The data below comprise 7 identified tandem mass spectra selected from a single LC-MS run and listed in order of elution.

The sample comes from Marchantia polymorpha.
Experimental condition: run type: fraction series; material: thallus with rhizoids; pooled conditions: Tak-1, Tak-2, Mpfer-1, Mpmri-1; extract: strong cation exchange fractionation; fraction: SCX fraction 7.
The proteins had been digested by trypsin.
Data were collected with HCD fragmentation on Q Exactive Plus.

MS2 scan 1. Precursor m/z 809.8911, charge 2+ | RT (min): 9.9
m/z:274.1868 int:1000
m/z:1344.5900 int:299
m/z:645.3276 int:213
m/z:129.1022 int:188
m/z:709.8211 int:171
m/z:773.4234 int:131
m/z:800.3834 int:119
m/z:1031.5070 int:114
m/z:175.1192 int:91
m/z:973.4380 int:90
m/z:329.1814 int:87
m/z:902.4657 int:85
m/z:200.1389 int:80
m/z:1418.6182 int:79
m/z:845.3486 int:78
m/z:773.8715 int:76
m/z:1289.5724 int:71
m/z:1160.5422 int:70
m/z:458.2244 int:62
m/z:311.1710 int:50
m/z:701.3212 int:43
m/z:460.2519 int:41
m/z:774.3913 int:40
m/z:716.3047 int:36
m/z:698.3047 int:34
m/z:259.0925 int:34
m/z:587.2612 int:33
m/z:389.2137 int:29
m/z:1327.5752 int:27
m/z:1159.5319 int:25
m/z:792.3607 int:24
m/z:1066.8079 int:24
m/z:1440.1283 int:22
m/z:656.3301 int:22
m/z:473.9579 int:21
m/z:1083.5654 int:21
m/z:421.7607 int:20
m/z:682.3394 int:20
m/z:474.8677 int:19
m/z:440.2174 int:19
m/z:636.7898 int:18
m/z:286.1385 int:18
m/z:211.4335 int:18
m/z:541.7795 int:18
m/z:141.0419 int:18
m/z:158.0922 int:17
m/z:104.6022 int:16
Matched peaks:
y(1): 175.12
y(2): 274.19
y(3): 389.21
y(4): 460.25
y(6): 645.33
y(7): 773.42
y(8): 902.47
y(9): 1031.51
y(10): 1160.54
y(11): 1289.57
y(12): 1418.62
y(12)^2+: 709.82
y(13)^2+: 773.87
b(2): 200.14
b(3): 329.18
b(4): 458.22
b(5): 587.26
b(6): 716.30
b(7): 845.35
b(8): 973.44
b(12): 1344.59
y(1)-NH3: 158.09
y(11)-NH3^2+: 636.79
b(3)-H2O: 311.17
b(4)-H2O: 440.22
b(6)-H2O: 698.30
b(12)-NH3: 1327.58
p-H2O^2+: 800.38
int EE: 259.09
int ADV: 286.14
Match: AKEEEEEKGQADVR picked at isotope +1 (99%)

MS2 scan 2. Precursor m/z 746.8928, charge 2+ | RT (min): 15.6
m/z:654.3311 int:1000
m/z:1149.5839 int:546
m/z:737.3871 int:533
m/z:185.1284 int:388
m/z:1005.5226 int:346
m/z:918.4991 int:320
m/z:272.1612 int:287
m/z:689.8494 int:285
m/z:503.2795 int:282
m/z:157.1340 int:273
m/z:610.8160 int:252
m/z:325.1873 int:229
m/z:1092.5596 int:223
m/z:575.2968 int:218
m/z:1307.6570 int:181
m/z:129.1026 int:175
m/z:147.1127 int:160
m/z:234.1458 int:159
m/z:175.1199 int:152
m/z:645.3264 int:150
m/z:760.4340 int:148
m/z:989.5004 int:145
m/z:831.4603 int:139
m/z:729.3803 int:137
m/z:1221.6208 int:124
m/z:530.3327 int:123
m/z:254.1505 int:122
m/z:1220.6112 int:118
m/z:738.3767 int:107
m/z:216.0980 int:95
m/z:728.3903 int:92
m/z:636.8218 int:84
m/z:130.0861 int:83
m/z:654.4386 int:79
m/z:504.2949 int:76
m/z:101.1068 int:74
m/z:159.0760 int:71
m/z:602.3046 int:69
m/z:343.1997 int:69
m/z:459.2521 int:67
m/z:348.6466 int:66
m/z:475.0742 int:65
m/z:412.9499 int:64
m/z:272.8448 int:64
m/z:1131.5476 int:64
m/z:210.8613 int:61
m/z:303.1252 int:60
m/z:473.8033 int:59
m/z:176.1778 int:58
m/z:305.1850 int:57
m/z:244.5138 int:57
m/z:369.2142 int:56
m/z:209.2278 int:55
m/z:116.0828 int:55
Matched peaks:
y(1): 147.11
y(2): 234.15
y(3): 305.19
y(5): 503.28
y(7): 760.43
y(8): 831.46
y(9): 918.50
y(10): 1005.52
y(11): 1092.56
y(12): 1149.58
y(12)^2+: 575.30
y(13): 1220.61
y(13)^2+: 610.82
y(14): 1307.66
y(14)^2+: 654.33
y(15)^2+: 689.85
b(2): 185.13
b(3): 272.16
b(4): 343.20
b(11): 989.50
y(1)-H2O: 129.10
y(1)-NH3: 130.09
y(13)-NH3^2+: 602.30
y(14)-H2O^2+: 645.33
b(3)-H2O: 254.15
b(4)-H2O: 325.19
a(2): 157.13
p-H2O^2+: 737.39
int AS: 159.08
int SAG: 216.10
imm K: 101.11
y(13) isotope: 1221.62
Match: LASAGSSSATRPTASK picked at isotope +1 (99%)

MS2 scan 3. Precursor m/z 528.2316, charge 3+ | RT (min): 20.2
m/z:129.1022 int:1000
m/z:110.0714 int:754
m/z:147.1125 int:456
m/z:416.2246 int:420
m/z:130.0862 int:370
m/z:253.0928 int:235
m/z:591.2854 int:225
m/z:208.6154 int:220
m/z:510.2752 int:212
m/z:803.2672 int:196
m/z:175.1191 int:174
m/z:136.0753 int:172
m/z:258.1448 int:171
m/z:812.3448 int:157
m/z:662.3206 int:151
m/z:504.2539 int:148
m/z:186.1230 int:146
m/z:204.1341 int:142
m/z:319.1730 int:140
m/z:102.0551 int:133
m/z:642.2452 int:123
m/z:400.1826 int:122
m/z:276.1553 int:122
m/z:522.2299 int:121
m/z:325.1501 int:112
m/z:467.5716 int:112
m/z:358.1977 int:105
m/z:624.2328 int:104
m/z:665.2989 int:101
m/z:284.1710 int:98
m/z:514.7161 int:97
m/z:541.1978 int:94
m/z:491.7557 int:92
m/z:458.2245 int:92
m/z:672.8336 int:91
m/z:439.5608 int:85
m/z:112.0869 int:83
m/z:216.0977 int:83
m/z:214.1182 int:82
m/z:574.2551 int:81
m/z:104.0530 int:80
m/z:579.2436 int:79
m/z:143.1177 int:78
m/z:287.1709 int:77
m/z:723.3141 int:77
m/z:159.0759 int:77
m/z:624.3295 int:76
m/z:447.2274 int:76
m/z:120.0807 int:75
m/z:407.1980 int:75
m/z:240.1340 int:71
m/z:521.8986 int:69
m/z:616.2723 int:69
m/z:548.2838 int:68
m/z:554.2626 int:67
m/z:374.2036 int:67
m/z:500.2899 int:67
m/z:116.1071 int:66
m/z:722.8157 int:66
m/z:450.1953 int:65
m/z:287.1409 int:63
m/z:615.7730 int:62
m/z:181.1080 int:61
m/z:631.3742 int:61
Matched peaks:
y(1): 147.11
y(2): 276.16
y(3): 407.20
y(4): 554.26
y(6): 812.34
y(12)^2+: 665.30
y(13)^2+: 722.82
b(2): 253.09
b(6): 541.20
b(7): 642.25
b(9)^2+: 450.20
b(10)^2+: 514.72
y(1)-H2O: 129.10
y(1)-NH3: 130.09
y(2)-H2O: 258.14
b(7)-H2O: 624.23
b(11)-H2O^2+: 579.24
p-H2O^3+: 521.90
int GTK: 287.17
int SGTK: 374.20
imm E: 102.06
imm M: 104.05
imm H: 110.07
imm F: 120.08
p-H2O^3+ isotope: 522.23
y(13)^2+ isotope: 723.31
Match: HDGSSGTKEEFMEK picked at isotope +1 (90%)

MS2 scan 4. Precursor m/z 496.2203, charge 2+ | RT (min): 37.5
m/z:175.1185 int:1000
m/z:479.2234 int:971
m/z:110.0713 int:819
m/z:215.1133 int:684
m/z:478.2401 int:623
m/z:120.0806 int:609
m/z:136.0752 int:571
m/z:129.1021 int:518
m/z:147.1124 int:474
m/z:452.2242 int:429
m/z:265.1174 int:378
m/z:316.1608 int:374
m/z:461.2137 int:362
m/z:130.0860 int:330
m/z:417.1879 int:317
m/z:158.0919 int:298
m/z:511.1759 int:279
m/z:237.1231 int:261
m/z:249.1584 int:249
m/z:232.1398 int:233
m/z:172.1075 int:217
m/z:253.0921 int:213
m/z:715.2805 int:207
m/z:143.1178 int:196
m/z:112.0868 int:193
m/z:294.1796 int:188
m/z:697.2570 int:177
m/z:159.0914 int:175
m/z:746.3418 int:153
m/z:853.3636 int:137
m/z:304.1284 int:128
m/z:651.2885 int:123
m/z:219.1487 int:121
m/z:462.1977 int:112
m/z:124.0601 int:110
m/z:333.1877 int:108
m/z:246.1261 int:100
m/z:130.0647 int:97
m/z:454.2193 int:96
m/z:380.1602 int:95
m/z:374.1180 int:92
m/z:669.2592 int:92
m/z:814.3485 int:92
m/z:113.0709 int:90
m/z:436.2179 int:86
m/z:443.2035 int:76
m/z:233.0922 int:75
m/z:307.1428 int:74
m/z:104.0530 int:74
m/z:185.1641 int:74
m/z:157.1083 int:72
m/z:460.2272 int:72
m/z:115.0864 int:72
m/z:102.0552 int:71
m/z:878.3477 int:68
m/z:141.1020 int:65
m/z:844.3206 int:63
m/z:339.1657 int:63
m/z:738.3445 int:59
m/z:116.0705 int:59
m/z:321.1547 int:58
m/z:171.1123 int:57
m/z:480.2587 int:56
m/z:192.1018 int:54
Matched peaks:
y(1): 147.11
y(2): 294.18
y(3): 480.26
y(5): 738.34
y(6): 853.36
b(2): 253.09
b(4): 511.18
b(5): 697.26
b(6): 844.32
y(1)-H2O: 129.10
y(1)-NH3: 130.09
a(5): 669.26
int DEE: 374.12
imm E: 102.06
imm H: 110.07
imm F: 120.08
imm W: 159.09
Match: HDEEWFK picked at isotope +1 (95%)

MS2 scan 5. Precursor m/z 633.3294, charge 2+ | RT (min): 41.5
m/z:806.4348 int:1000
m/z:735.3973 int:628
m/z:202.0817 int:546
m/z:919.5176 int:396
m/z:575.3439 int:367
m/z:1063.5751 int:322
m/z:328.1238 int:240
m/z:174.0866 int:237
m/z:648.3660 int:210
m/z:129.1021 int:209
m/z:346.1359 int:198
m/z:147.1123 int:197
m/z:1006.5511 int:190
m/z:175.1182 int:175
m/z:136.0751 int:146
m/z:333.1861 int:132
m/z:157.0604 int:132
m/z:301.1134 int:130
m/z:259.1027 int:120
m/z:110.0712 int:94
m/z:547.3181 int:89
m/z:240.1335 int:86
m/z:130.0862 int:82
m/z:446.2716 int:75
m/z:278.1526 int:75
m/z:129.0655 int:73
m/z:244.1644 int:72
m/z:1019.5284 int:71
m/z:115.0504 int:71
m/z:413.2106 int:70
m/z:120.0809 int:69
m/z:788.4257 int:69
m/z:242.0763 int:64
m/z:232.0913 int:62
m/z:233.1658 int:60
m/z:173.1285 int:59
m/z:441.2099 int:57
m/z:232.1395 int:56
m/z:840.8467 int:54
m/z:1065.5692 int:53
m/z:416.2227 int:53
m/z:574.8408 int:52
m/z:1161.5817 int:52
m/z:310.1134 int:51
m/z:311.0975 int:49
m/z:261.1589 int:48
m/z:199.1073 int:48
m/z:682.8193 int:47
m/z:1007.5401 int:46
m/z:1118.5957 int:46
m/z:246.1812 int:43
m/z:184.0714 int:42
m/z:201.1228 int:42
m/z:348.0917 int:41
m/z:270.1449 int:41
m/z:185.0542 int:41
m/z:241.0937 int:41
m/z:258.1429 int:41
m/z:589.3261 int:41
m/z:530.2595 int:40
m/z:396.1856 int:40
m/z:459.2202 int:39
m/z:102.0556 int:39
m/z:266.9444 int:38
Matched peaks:
y(1): 175.12
y(3): 333.19
y(4): 446.27
y(5): 547.32
y(6): 648.37
y(7): 735.40
y(8): 806.43
y(9): 919.52
y(10): 1006.55
y(11): 1063.58
b(2): 202.08
b(3): 259.10
b(4): 346.14
b(5): 459.22
b(6): 530.26
y(8)-H2O: 788.43
b(2)-H2O: 184.07
b(2)-NH3: 185.05
b(3)-H2O: 241.09
b(3)-NH3: 242.08
b(4)-H2O: 328.12
b(5)-H2O: 441.21
a(2): 174.09
int SL-CO: 173.13
int SL: 201.12
int SGS: 232.09
int GSL-H2O: 240.13
int GSL: 258.14
Match: NSGSLASTTLGTR picked at isotope +1 (99%)

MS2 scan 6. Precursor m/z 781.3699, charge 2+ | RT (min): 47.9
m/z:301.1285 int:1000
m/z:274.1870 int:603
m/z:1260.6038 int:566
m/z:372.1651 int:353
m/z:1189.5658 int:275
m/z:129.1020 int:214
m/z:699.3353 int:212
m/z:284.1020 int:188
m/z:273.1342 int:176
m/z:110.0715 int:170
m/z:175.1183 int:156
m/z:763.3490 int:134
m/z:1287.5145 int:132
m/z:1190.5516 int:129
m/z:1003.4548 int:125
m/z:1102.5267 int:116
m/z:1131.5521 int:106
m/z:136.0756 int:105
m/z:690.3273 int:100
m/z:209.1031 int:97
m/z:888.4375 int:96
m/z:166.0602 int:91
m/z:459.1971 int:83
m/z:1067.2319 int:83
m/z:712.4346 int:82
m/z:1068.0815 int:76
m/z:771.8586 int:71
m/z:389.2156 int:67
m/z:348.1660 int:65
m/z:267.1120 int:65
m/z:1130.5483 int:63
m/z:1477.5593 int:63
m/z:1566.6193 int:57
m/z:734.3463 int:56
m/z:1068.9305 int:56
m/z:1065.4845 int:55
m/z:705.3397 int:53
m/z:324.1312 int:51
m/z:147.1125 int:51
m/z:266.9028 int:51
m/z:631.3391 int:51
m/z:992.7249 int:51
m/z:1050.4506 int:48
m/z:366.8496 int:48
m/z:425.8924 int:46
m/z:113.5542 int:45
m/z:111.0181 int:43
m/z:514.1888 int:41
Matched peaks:
y(1): 175.12
y(2): 274.19
y(3): 389.22
y(5): 631.34
y(7): 888.44
y(9): 1102.53
y(10): 1189.57
y(11): 1260.60
y(12)^2+: 699.34
b(2): 301.13
b(3): 372.17
b(4): 459.20
y(12)-H2O^2+: 690.33
a(2): 273.13
p-H2O^2+: 771.86
int HA: 209.10
imm H: 110.07
imm Y: 136.08
Match: YHASVDQEEIDVR picked at isotope +1 (99%)

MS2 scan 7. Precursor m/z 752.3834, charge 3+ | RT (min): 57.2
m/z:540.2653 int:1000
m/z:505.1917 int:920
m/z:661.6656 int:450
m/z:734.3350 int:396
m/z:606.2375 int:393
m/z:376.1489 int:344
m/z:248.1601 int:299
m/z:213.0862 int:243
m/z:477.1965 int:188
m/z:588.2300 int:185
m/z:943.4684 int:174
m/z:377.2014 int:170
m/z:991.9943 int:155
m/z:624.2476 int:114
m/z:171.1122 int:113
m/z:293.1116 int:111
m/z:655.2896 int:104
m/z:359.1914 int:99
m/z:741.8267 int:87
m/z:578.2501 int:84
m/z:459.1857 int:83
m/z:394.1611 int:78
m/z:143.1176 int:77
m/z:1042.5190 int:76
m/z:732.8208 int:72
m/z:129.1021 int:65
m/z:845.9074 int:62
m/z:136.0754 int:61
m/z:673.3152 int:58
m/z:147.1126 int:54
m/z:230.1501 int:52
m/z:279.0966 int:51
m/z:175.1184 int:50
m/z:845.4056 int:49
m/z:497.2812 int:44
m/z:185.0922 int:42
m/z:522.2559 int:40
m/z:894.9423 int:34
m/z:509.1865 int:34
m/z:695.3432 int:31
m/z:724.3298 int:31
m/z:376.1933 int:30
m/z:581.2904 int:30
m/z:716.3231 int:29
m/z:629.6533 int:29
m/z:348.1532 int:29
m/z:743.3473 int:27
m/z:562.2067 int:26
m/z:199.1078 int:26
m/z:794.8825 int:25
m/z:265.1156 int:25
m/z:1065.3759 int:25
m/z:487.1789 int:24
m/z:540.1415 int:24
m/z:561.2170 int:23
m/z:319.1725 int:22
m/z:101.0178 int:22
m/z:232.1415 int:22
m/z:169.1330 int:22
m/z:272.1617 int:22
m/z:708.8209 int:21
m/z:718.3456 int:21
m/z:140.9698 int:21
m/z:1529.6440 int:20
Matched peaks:
y(1): 175.12
y(15)^2+: 794.88
y(16)^2+: 845.41
y(17)^2+: 894.94
y(18)^2+: 943.47
y(19)^2+: 991.99
y(19)^3+: 661.67
y(20)^2+: 1042.52
y(20)^3+: 695.34
b(2): 171.11
b(3): 272.16
a(2): 143.12
y(16)^2+ isotope: 845.91
Match: AVTPPVTISTRPSDDSNNGVAR picked at isotope +1 (90%)